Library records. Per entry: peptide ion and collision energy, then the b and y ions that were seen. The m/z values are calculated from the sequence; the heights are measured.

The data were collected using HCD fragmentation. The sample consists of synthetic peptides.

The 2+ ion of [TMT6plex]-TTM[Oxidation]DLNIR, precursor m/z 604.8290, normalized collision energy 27
515.33  1.000 "y4"
694.33  0.480 "b4"
175.12  0.260 "y1"
331.22  0.100 "b1"
921.45  0.090 "b6"
807.41  0.050 "b5"
1034.54  0.050 "b7"
878.44  0.040 "y7"
288.20  0.030 "y2"
432.27  0.030 "b2"
579.30  0.030 "b3"
402.25  0.010 "y3"

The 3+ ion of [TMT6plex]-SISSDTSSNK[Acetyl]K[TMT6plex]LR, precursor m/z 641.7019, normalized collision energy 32
602.86  1.000 "y8²⁺"
719.38  0.260 "b5"
175.12  0.190 "y1"
317.20  0.100 "b1"
874.99  0.090 "b12²⁺"
430.29  0.080 "b2"
747.41  0.060 "y11²⁺"
508.82  0.050 "y6²⁺"
803.95  0.050 "y12²⁺"
818.45  0.050 "b11²⁺"
408.29  0.030 "y4²⁺"
517.32  0.030 "b3"
552.34  0.030 "y7²⁺"
288.20  0.020 "y2"
323.23  0.020 "y3²⁺"
465.31  0.020 "y5²⁺"
604.35  0.020 "b4"
639.82  0.020 "b10²⁺"
660.38  0.020 "y9²⁺"
703.89  0.020 "y10²⁺"
820.42  0.020 "b6"
907.46  0.010 "b7"

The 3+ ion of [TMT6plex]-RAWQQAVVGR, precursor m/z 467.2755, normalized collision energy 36
485.77  1.000 "b6²⁺"
501.31  0.770 "y5"
450.26  0.690 "b5²⁺"
535.31  0.640 "b7²⁺"
430.28  0.550 "y4"
629.37  0.550 "y6"
331.21  0.530 "y3"
175.12  0.470 "y1"
232.14  0.240 "y2"
386.23  0.230 "b4²⁺"
613.35  0.230 "b9²⁺"
193.64  0.200 "b1²⁺"
643.39  0.180 "b3"
584.84  0.170 "b8²⁺"
757.43  0.170 "y7"
322.20  0.140 "b3²⁺"
943.51  0.140 "y8"
970.54  0.120 "b6"
771.45  0.100 "b4"
1014.55  0.090 "y9"
1069.61  0.080 "b7"
457.31  0.070 "b2"
229.16  0.060 "b2²⁺"
899.50  0.050 "b5"
215.64  0.030 "y4²⁺"
315.19  0.020 "y6²⁺"
386.27  0.020 "b1"

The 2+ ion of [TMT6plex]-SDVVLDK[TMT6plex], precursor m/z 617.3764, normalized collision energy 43
432.23  1.000 "b2"
376.28  0.700 "y1"
531.30  0.510 "b3"
630.37  0.370 "b4"
604.39  0.240 "y3"
858.48  0.240 "b6"
491.30  0.180 "y2"
703.46  0.140 "y4"
743.45  0.130 "b5"
317.20  0.120 "b1"
802.52  0.100 "y5"
917.55  0.030 "y6"

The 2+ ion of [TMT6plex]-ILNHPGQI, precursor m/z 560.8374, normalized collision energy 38
570.38  1.000 "b3"
707.44  0.570 "b4"
414.23  0.290 "y4"
354.22  0.240 "b4²⁺"
456.34  0.240 "b2"
343.25  0.220 "b1"
431.26  0.180 "b6²⁺"
495.29  0.080 "b7²⁺"
260.16  0.070 "y2"
317.18  0.070 "y3"
402.75  0.020 "b5²⁺"
861.51  0.010 "b6"

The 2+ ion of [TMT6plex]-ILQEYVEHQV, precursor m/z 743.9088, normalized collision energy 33
1104.61  1.000 "b7"
685.37  0.660 "b9²⁺"
621.34  0.600 "b8²⁺"
876.50  0.490 "b5"
713.44  0.440 "b4"
975.57  0.420 "b6"
383.20  0.380 "y3"
343.25  0.340 "b1"
246.14  0.160 "y2"
456.34  0.130 "b2"
1241.67  0.120 "b8"
584.40  0.110 "b3"
512.25  0.100 "y4"
611.31  0.040 "y5"
774.38  0.020 "y6"
1144.56  0.020 "y9"
118.09  0.010 "y1"

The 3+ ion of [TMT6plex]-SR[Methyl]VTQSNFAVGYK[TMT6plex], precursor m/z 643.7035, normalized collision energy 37
596.36  1.000 "y3"
508.79  0.670 "b7²⁺"
582.32  0.640 "b8²⁺"
617.84  0.590 "b9²⁺"
695.43  0.410 "y4"
376.28  0.270 "y1"
539.34  0.200 "y2"
766.47  0.200 "y5"
667.37  0.130 "b10²⁺"
1016.57  0.100 "b7"
451.77  0.090 "b6²⁺"
695.89  0.080 "b11²⁺"
1234.67  0.060 "b9"
913.53  0.050 "y6"
408.25  0.030 "b5²⁺"
244.16  0.020 "b2²⁺"
344.22  0.020 "b4²⁺"
815.49  0.020 "b5"
902.53  0.020 "b6"
1163.64  0.020 "b8"
270.17  0.010 "y2²⁺"
1027.58  0.010 "y7"
1333.74  0.010 "b10"